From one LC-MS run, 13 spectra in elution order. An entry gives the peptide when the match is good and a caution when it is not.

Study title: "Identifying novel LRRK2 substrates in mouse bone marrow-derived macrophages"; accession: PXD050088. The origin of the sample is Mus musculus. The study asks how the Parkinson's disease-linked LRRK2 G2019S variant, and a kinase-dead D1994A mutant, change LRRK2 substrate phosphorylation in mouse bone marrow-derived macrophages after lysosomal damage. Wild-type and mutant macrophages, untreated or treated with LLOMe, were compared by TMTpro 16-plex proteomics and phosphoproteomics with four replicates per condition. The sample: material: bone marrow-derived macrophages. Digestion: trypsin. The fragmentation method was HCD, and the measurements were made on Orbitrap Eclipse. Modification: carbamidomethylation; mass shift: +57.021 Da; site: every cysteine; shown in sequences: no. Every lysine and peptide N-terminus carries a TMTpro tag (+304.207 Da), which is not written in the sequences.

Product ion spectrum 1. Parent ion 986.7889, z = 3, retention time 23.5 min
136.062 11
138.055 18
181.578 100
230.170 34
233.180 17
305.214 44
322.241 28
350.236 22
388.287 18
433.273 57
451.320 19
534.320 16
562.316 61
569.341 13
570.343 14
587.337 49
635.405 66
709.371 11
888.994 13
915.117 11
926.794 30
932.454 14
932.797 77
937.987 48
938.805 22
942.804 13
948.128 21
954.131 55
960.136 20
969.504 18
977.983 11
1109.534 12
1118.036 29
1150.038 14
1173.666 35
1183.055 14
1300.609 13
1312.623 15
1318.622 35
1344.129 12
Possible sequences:
1. QEPGGSHM(+15.99)S(+79.97)ETEDTGRSHPSK (weak, 40%)
2. QEPGGS(+79.97)HM(+15.99)SETEDTGRSHPSK (very weak, 30%)
3. QEPGGSHM(+15.99)SET(+79.97)EDTGRSHPSK (very weak, 20%)
What each peak is (best match):
y(1) 451.320
y(3) 635.405
y(8) 1173.666
y(8)^2+ 587.337
y(10)^2+ 709.371
b(1) 433.273
b(2) 562.316
y(14)-H3PO4^2+ 932.454
y(19)-H3PO4^2+ 1150.038
a(2) 534.320
precursor-H3PO4^3+ 954.131
cleaved tag 305.214

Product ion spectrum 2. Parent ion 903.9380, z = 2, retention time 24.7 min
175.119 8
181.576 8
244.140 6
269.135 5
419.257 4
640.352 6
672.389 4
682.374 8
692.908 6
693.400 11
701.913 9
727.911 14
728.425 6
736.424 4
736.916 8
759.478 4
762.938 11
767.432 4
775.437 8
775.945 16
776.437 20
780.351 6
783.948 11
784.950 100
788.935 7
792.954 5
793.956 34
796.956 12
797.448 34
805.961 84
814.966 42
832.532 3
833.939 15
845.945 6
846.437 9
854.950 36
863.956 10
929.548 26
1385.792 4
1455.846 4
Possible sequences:
1. NLARTS(+79.97)PGQRS(+79.97)R (strong, 85%)
Intensity explained: 16% | Bonds covered: 4 of 11
What each peak is:
y(1) 175.119
y(6) 780.351
b(1) 419.257
b(4) 759.478
y(2)-H3PO4 244.140
y(6)-H3PO4 682.374
b(6)-H3PO4 929.548
precursor-H3PO4^2+ 854.950

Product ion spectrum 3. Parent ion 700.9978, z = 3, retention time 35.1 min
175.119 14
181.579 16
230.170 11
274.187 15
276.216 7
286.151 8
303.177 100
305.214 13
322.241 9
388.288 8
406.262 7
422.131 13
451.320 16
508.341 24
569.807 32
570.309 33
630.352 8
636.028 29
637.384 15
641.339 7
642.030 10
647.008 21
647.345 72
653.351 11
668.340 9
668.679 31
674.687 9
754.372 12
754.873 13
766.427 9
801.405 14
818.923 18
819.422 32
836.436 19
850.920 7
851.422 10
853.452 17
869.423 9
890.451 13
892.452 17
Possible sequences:
1. TM(+15.99)S(+79.97)QDLRHLSNDQR (strong, 85%)
Intensity explained: 33% | Bonds covered: 5 of 13
What each peak is:
y(1) 175.119
y(2) 303.177
y(7) 869.423
y(9)^2+ 569.807
b(1) 406.262
y(2)-NH3 286.151
b(12)-H3PO4^2+ 850.920
precursor-H3PO4^3+ 668.340
cleaved tag 305.214
y(9)^2+ M+1 570.309
b(12)-H3PO4^2+ M+1 851.422

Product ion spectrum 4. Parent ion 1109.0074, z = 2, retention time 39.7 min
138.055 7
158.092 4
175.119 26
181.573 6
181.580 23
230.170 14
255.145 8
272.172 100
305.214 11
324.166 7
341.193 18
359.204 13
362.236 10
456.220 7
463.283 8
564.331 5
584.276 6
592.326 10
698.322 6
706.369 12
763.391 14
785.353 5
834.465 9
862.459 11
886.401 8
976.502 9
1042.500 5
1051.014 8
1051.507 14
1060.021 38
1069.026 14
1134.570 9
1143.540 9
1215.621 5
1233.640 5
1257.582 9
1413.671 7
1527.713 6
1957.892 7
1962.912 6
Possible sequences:
1. GTENGVNGTVTSNGADS(+79.97)PR (very strong, 99%)
Intensity explained: 75% | Bonds covered: 11 of 18
What each peak is:
y(1) 175.119
y(2) 272.172
b(1) 362.236
b(2) 463.283
b(3) 592.326
b(4) 706.369
b(5) 763.391
b(6) 862.459
b(7) 976.502
b(9) 1134.570
b(10) 1233.640
y(1)-NH3 158.092
y(2)-NH3 255.145
y(3)-H3PO4 341.193
y(4)-H3PO4 456.220
y(6)-H3PO4 584.276
y(7)-H3PO4 698.322
y(8)-H3PO4 785.353
y(9)-H3PO4 886.401
y(12)-H3PO4 1143.540
y(13)-H3PO4 1257.582
y(15)-H3PO4 1413.671
y(16)-H3PO4 1527.713
b(10)-H2O 1215.621
a(3) 564.331
a(6) 834.465
precursor-H3PO4^2+ 1060.021
cleaved tag 305.214

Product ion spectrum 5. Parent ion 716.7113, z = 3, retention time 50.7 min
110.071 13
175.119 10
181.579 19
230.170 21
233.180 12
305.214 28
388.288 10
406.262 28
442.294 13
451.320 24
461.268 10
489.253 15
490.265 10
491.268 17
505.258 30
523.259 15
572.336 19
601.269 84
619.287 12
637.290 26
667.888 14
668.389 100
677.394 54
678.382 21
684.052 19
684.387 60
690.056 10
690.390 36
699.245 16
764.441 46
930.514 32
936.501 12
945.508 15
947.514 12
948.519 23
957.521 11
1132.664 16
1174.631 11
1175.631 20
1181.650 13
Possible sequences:
1. SS(+79.97)VETQPAEEVRK (weak, 50%)
2. S(+79.97)SVETQPAEEVRK (very weak, 20%)
3. SSVET(+79.97)QPAEEVRK (very weak, 15%)
What each peak is (best match):
y(1) 451.320
y(7) 1132.664
b(2)-H3PO4 461.268
precursor-H3PO4^3+ 684.052
cleaved tag 305.214

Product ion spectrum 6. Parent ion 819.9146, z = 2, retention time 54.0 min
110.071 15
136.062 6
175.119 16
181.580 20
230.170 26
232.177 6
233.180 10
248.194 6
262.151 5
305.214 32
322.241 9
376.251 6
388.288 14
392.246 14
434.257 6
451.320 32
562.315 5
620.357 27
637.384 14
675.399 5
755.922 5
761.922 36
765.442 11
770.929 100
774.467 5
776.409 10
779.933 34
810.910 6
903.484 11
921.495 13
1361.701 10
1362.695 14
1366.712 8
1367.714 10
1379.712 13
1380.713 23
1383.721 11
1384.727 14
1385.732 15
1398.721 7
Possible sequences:
1. SLDSS(+79.97)GAGEK (moderate, 65%)
2. SLDS(+79.97)SGAGEK (very weak, 35%)
What each peak is (best match):
y(1) 451.320
y(3) 637.384
y(5) 765.442
b(1) 392.246
b(3) 620.357
y(7)-H3PO4 921.495
b(5)-H3PO4 776.409
precursor-H3PO4^2+ 770.929
precursor-H2O^2+ 810.910
cleaved tag 305.214

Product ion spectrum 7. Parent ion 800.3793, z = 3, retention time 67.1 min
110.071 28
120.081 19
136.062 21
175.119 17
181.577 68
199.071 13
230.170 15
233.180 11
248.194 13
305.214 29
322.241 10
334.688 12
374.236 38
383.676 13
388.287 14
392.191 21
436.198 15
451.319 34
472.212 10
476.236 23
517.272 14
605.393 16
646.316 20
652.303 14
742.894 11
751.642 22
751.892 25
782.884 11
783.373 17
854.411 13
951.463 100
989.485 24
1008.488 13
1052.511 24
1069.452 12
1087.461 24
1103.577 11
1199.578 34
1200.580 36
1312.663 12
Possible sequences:
1. S(+79.97)PTNSSEIFTPAHEENVR (very strong, 99%)
Intensity explained: 58% | Bonds covered: 10 of 17
What each peak is:
y(1) 175.119
y(4) 517.272
y(5) 646.316
y(6) 783.373
y(6)^2+ 392.191
y(7) 854.411
y(8) 951.463
y(8)^2+ 476.236
y(9) 1052.511
y(10) 1199.578
y(11) 1312.663
b(1) 472.212
b(7) 1087.461
y(6)-NH3^2+ 383.676
b(3)-H2O 652.303
b(7)-H3PO4 989.485
b(7)-H2O 1069.452
H immonium 110.071
F immonium 120.081
cleaved tag 305.214
y(10) M+1 1200.580

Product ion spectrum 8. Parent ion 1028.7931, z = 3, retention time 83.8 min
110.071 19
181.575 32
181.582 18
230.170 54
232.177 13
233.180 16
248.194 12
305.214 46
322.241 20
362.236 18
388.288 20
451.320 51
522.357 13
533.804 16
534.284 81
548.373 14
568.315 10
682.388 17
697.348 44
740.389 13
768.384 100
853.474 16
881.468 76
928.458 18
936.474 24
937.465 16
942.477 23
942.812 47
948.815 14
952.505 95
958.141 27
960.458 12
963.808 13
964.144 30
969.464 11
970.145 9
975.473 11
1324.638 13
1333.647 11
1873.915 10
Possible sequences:
1. GGDYALAPGS(+79.97)QSSEM(+15.99)S(+79.97)LRDCKA (very weak, 25%)
2. GGDYALAPGSQSS(+79.97)EM(+15.99)S(+79.97)LRDCKA (very weak, 20%)
3. GGDYALAPGSQS(+79.97)SEM(+15.99)S(+79.97)LRDCKA (very weak, 20%)
4. GGDYALAPGS(+79.97)QSS(+79.97)EM(+15.99)SLRDCKA (very weak, 10%)
What each peak is (best match):
y(2) 522.357
y(3) 682.388
y(6)^2+ 533.804
b(1) 362.236
b(3) 534.284
b(4) 697.348
b(5) 768.384
b(6) 881.468
b(7) 952.505
y(7)-H3PO4^2+ 568.315
a(5) 740.389
a(6) 853.474
cleaved tag 305.214

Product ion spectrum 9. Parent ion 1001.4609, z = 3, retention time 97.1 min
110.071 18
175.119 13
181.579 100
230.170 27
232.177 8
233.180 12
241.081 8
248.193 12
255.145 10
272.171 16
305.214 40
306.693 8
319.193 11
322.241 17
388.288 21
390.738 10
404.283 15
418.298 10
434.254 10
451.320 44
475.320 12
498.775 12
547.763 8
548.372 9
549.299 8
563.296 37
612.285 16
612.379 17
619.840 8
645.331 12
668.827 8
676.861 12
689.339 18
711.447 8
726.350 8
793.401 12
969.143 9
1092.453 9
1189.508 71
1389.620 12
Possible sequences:
1. VAHVS(+79.97)SEELNYSLPGACDASCVPR (strong, 90%)
2. VAHVSS(+79.97)EELNYSLPGACDASCVPR (very weak, 5%)
Intensity explained: 54% | Bonds covered: 13 of 23
What each peak is (best match):
y(1) 175.119
y(2) 272.171
y(6) 689.339
y(10) 1092.453
y(11) 1189.508
y(13) 1389.620
b(1) 404.283
b(2) 475.320
b(3) 612.379
b(3)^2+ 306.693
b(4) 711.447
b(7)^2+ 547.763
b(8)^2+ 612.285
b(9)^2+ 668.827
y(2)-NH3 255.145
b(5)-H3PO4^2+ 390.738
b(6)-H3PO4^2+ 434.254
b(7)-H3PO4^2+ 498.775
b(8)-H3PO4^2+ 563.296
b(9)-H3PO4^2+ 619.840
b(10)-H3PO4^2+ 676.861
H immonium 110.071
cleaved tag 305.214

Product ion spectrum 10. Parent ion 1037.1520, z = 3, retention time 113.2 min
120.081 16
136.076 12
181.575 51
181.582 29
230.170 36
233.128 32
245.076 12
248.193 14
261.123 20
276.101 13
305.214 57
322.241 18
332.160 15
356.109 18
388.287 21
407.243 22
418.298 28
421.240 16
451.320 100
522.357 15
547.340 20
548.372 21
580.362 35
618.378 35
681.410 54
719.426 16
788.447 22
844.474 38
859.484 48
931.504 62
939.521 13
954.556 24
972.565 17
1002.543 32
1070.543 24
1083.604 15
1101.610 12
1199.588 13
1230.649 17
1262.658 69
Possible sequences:
1. LEATS(+79.97)AIEEDEM(+15.99)QPYASYTEK (very strong, 98%)
Intensity explained: 71% | Bonds covered: 13 of 20
What each peak is:
y(1) 451.320
y(2) 580.362
y(3) 681.410
y(4) 844.474
y(5) 931.504
y(6) 1002.543
y(8) 1262.658
b(1) 418.298
b(2) 547.340
b(3) 618.378
b(4) 719.426
b(7) 1070.543
b(8) 1199.588
b(5)-H3PO4 788.447
b(6)-H3PO4 859.484
b(7)-H3PO4 972.565
b(8)-H3PO4 1101.610
b(9)-H3PO4 1230.649
internal PY-CO 233.128
internal ED 245.076
internal PY 261.123
internal M(+15.99)Q 276.101
internal PYA 332.160
Y immonium 136.076
cleaved tag 305.214

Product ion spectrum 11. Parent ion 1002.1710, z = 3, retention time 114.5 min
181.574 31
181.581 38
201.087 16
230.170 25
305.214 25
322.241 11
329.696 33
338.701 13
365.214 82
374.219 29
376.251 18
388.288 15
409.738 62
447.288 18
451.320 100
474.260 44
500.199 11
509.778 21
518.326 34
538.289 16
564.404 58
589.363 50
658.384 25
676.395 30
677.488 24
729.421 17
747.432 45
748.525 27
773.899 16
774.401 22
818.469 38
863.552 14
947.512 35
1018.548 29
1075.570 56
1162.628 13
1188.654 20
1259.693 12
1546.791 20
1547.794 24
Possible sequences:
1. AAAASAAEAGIATPGTEDS(+79.97)DDALLK (strong, 95%)
Intensity explained: 66% | Bonds covered: 17 of 24
What each peak is:
y(1) 451.320
y(2) 564.404
y(3) 677.488
y(4) 748.525
y(5) 863.552
b(1) 376.251
b(2) 447.288
b(3) 518.326
b(4) 589.363
b(5) 676.395
b(6) 747.432
b(7) 818.469
b(8) 947.512
b(9) 1018.548
b(10) 1075.570
b(11) 1188.654
b(12) 1259.693
y(8)-H3PO4 1162.628
y(12)-H3PO4 1546.791
y(12)-H3PO4^2+ 773.899
b(5)-H2O 658.384
b(6)-H2O 729.421
internal AE 201.087
internal PGTED 500.199
cleaved tag 305.214
y(12)-H3PO4^2+ M+1 774.401
y(12)-H3PO4 M+1 1547.794

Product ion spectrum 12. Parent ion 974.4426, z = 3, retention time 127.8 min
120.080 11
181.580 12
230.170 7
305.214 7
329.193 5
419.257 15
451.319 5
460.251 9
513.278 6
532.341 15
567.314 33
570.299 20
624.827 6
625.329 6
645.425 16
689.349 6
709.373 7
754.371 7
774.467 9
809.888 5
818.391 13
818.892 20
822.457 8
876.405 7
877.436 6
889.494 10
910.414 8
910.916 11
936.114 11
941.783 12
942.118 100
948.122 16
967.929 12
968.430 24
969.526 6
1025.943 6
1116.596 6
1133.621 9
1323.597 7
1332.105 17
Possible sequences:
1. NLLEDDS(+79.97)DEEEDFFLRGPSGPR (very strong, 99%)
Intensity explained: 58% | Bonds covered: 12 of 21
What each peak is:
y(3) 329.193
y(5) 513.278
y(6) 570.299
y(10) 1133.621
y(10)^2+ 567.314
y(11)^2+ 624.827
y(12)^2+ 689.349
y(14)^2+ 818.391
b(1) 419.257
b(2) 532.341
b(3) 645.425
b(4) 774.467
b(5) 889.494
y(7)-NH3 709.373
y(8)-NH3 822.457
y(9)-NH3 969.526
y(10)-NH3 1116.596
y(16)-H3PO4^2+ 910.414
y(17)-H3PO4^2+ 967.929
precursor-H3PO4^3+ 941.783
F immonium 120.080
cleaved tag 305.214
y(11)^2+ M+1 625.329
y(14)^2+ M+1 818.892
y(16)-H3PO4^2+ M+1 910.916
y(17)-H3PO4^2+ M+1 968.430

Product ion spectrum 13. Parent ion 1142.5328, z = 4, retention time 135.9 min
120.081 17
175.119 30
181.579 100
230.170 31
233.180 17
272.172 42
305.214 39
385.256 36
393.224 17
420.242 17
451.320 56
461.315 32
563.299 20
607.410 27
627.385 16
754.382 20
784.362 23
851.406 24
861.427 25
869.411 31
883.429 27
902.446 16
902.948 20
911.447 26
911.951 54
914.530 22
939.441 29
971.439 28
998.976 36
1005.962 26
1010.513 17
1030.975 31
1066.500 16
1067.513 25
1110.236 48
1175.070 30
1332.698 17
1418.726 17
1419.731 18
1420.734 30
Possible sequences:
1. EEPPHREVPESET(+79.97)PVDTNLIELDTNDDDIVFEDFAR (very weak, 30%)
2. EEPPHREVPES(+79.97)ETPVDTNLIELDTNDDDIVFEDFAR (very weak, 15%)
3. EEPPHREVPESETPVDT(+79.97)NLIELDTNDDDIVFEDFAR (very weak, 10%)
4. EEPPHREVPESETPVDTNLIELDT(+79.97)NDDDIVFEDFAR (very weak, 10%)
What each peak is (best match):
y(1) 175.119
y(3) 393.224
y(6) 784.362
y(7) 883.429
b(2) 563.299
b(13)-H3PO4^2+ 902.446
F immonium 120.081
cleaved tag 305.214
b(13)-H3PO4^2+ M+1 902.948